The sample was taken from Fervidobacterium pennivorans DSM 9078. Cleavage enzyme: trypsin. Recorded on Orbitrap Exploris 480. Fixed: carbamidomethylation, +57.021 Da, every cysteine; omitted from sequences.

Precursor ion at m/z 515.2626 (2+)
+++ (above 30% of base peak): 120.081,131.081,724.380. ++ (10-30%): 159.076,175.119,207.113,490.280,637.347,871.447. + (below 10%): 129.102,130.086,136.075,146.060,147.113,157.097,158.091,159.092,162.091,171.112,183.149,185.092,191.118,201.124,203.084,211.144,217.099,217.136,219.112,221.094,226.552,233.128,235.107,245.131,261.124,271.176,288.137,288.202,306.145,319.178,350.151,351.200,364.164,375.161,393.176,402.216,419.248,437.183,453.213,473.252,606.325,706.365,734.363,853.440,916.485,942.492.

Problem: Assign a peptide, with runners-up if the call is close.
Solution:
* SAFSFAMIR (99%)

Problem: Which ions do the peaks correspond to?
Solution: 120.081 -> immonium F, 724.380 -> y_6, 131.081 -> a_2, 871.447 -> y_7, 637.347 -> y_5, 159.076 -> b_2, 490.280 -> y_4, 175.119 -> y_1, 207.113 -> FS-CO internal, 235.107 -> FS internal, 306.145 -> b_3, 419.248 -> y_3, 288.202 -> y_2, 191.118 -> AF-CO internal, 271.176 -> y_2-NH3, 219.112 -> AF internal, 853.440 -> y_7-H2O, 402.216 -> y_3-NH3, 706.365 -> y_6-H2O, 217.099 -> FS-H2O internal, 288.137 -> b_3-H2O, 158.091 -> y_1-NH3, 437.183 -> SFAM internal, 473.252 -> y_4-NH3, 217.136 -> MI-CO internal, 350.151 -> FAM internal, 453.213 -> AFSF internal, 393.176 -> b_4, 245.131 -> MI internal, 942.492 -> y_8, 319.178 -> y_5²⁺, 203.084 -> AM internal

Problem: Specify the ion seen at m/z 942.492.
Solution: m/z 942.492 = y_8; the last 8 residues (AFSFAMIR), charge 1+.